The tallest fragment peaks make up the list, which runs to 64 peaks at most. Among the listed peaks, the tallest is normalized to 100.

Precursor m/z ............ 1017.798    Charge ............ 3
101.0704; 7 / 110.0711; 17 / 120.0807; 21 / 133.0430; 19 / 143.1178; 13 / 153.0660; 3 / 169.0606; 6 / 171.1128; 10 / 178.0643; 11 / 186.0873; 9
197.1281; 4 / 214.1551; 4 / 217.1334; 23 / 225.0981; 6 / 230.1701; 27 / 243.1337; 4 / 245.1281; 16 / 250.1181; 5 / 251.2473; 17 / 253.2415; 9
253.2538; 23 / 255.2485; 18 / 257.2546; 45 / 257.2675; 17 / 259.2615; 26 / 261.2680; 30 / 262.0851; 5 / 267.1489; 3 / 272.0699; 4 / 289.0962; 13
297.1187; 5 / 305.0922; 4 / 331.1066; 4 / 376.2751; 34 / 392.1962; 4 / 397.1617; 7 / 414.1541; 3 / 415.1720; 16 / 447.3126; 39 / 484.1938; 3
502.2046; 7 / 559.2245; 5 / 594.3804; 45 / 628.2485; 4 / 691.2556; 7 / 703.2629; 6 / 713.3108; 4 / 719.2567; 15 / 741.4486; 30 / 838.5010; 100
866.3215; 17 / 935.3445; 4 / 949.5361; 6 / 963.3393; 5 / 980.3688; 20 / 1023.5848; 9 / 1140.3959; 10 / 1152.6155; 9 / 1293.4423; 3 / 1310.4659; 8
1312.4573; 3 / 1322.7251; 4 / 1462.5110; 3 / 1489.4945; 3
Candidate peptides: {"NYHSGC(cam)FNC(cam)STC(cam)QIGLEGQPFFAK(tmt)": "99%"}
PTMs: carbamidomethylation on C6, carbamidomethylation on C9, carbamidomethylation on C12 and a TMT 6/10/11-plex tag on K24
Elemental formula: C130[13C]4H196N35[15N]O40S3
Explained intensity: 69%
Protein match: LIM domain-binding protein 3 (MGAL_10B062920, A0A8B6DNG4)
Position in protein: 449-472
Neutral mass: 3050.372 Da
Peak labels: imm(Q) = 101.0704 | imm(H) = 110.0711 | imm(F) = 120.0807 | imm(C(cam)) = 133.0430 | int(IG-CO) = 143.1178 | int(IG) = 171.1128 | int(GQ) = 186.0873 | int(PF-CO) = 217.1334 | int(HS) = 225.0981 | whole tag = 230.1701 | int(LE) = 243.1337 | int(PF) = 245.1281 | a2 = 250.1181 | int(TC(cam)) = 262.0851 | int(C(cam)Q) = 289.0962 | int(SGC(cam)) = 305.0922 | y1 = 376.2751 | int(PFF) = 392.1962 | b3-H2O = 397.1617 | b3 = 415.1720 | y2 = 447.3126 | b4-H2O = 484.1938 | b4 = 502.2046 | b5 = 559.2245 | y3 = 594.3804 | a6 = 691.2556 | b6 = 719.2567 | y4 = 741.4486 | y5 = 838.5010 | b7 = 866.3215 | y6-NH3 = 949.5361 | b8-NH3 = 963.3393 | b8 = 980.3688 | y7 = 1023.5848 | b9 = 1140.3959 | y8 = 1152.6155 | b11-H2O = 1310.4659 | y10 = 1322.7251

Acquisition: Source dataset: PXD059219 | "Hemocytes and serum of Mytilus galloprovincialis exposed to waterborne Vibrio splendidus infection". Taxonomy: Mytilus galloprovincialis. Conditions of this sample: run type: fraction series; material: hemocytes; tmt mix: 5 control and 5 Vibrio splendidus infected pools; fraction: high pH fraction 5. Proteins were digested with trypsin. Analysis was carried out on LTQ Orbitrap Elite.